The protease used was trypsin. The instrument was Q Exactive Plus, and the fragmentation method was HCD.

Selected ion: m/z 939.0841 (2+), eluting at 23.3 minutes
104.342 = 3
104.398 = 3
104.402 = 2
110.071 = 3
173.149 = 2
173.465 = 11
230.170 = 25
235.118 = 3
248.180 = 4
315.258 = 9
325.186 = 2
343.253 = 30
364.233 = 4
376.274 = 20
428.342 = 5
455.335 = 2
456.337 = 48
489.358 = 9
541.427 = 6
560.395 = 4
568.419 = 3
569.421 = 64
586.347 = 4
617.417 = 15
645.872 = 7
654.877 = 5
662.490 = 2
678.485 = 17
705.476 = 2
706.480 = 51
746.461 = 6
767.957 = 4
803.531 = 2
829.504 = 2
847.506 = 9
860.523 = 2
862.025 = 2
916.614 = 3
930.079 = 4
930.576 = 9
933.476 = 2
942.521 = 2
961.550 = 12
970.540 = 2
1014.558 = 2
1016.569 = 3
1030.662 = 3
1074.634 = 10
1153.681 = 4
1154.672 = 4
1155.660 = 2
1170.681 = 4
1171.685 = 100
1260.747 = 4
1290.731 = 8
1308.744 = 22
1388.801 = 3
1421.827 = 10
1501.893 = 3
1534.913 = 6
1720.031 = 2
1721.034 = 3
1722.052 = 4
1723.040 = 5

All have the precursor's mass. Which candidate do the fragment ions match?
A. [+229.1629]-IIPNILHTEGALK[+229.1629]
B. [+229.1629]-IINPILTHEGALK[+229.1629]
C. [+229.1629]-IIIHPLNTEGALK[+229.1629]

Best fit: C

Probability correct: 0.99
Marked peaks: 110.071 immonium H | 230.170 whole tag | 235.118 internal-HP | 315.258 a1 | 325.186 internal-PLN | 343.253 b1 | 364.233 internal-IIH | 376.274 y1 | 428.342 a2 | 456.337 b2 | 489.358 y2 | 541.427 a3 | 560.395 y3 | 569.421 b3 | 586.347 y9++ | 617.417 y4 | 645.872 y10-H2O++ | 654.877 y10++ | 678.485 a4 | 706.480 b4 | 746.461 y5 | 767.957 y12++ | 803.531 b5 | 847.506 y6 | 916.614 b6 | 930.079 precursor-H2O++ | 930.576 precursor-NH3++ | 961.550 y7 | 1030.662 b7 | 1074.634 y8 | 1153.681 y9-H2O | 1171.685 y9 | 1260.747 b9 | 1290.731 y10-H2O | 1308.744 y10 | 1388.801 b11 | 1421.827 y11 | 1501.893 b12 | 1534.913 y12